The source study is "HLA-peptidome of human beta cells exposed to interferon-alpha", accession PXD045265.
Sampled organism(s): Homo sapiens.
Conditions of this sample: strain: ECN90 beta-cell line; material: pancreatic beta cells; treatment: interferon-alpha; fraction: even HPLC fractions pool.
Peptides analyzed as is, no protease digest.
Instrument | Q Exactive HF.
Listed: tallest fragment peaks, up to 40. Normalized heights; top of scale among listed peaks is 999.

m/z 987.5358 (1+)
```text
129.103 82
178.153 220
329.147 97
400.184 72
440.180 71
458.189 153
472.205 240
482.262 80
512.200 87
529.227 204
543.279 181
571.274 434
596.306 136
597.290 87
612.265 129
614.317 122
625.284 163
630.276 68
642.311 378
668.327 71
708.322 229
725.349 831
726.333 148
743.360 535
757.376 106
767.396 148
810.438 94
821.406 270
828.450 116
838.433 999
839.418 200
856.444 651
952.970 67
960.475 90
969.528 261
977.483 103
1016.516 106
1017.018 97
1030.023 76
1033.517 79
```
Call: IENDVATIL
Probability correct: 99%
Formula: C43H74N10O16; Theoretical neutral mass: 986.5284 Da; Error: +0.1 ppm; Matched intensity: 67%; Bond coverage: 5 of 8; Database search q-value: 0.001; Protein: Actin-binding protein WASF1 (WASF1, Q92558); Taxon: Homo sapiens; Neutral mass: 986.529 Da; Order taken from the database: I1-D4
Marked peaks: 329.147 = int. NDV, 400.184 = int. NDVA, 458.189 = int. ENDV, 472.205 = b4, 543.279 = a5, 571.274 = b5, 614.317 = a6, 625.284 = b6-NH3, 642.311 = b6, 725.349 = b7-H2O, 726.333 = b7-NH3, 743.360 = b7, 828.450 = a8, 838.433 = b8-H2O, 839.418 = b8-NH3, 856.444 = b8, 969.528 = p-H2O